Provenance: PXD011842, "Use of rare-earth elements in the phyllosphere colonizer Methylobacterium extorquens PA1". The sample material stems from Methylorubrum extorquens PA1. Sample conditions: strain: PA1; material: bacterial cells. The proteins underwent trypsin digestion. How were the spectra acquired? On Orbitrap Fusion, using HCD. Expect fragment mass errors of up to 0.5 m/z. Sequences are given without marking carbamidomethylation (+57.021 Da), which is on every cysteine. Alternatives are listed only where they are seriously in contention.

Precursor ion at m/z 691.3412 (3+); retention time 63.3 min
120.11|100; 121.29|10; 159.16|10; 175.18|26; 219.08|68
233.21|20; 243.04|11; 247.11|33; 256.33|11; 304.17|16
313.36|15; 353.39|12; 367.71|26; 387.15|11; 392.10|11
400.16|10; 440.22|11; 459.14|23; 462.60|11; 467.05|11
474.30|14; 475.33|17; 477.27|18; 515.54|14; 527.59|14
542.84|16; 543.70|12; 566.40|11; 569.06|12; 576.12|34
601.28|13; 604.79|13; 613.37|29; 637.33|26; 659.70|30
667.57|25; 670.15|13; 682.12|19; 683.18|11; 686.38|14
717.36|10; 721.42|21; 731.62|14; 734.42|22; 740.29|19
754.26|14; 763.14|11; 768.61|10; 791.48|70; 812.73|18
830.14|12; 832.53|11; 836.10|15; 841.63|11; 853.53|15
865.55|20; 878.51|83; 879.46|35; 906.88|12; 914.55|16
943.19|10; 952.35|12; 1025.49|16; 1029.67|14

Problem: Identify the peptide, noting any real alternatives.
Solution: FVTEVQQNTFSGPYAVER
Match confidence: confident

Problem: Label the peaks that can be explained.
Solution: 120.11 (immonium F), 878.51 (y8), 791.48 (y7), 219.08 (a2), 879.46 (y8 isotope), 247.11 (b2), 367.71 (y6(2+)), 637.33 (y5), 175.18 (y1), 734.42 (y6), 477.27 (b4), 1025.49 (y9), 304.17 (y2), 474.30 (y4), 686.38 (b6-H2O), 832.53 (b7), 717.36 (y6-NH3)

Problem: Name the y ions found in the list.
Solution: y1, y2, y4, y5, y6, y7, y8 and y9.

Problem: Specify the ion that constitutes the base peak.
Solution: The peak at m/z 120.11 comes from immonium F, that is, the immonium ion of phenylalanine.

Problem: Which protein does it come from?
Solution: Acyl CoA:acetate/3-ketoacid CoA transferase (KEC54_11815, A0A1P8QV87), residues 434 to 451 (other genes whose proteins hold it: 1).

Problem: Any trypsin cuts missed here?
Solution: No, none.